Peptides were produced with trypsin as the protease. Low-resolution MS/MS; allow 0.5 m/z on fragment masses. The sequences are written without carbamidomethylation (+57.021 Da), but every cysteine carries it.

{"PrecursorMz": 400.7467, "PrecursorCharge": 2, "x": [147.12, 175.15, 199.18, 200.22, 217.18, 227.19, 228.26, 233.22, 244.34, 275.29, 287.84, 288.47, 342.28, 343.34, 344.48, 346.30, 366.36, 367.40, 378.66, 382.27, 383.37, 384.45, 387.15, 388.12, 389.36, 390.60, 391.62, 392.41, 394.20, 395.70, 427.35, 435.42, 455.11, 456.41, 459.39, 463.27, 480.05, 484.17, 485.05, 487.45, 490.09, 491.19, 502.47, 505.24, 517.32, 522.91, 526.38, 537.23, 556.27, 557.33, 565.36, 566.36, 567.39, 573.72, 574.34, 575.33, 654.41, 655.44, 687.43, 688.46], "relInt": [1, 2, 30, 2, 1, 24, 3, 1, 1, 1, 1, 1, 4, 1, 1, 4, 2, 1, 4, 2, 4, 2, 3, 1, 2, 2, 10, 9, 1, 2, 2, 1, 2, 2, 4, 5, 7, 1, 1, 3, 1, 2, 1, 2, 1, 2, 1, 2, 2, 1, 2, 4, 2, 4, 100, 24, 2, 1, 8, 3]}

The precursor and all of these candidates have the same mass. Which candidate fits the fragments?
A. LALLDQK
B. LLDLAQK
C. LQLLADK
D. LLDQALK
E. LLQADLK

B

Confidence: secure
Assignments: a2 (199.18), b2 (227.19), b3 (342.28), y3 (346.30), precursor-H2O++ (391.62), y4 (459.39), y5-H2O (556.27), y5 (574.34), y5 13C (575.33), b6 (654.41), b6 13C (655.44), y6 (687.43), y6 13C (688.46)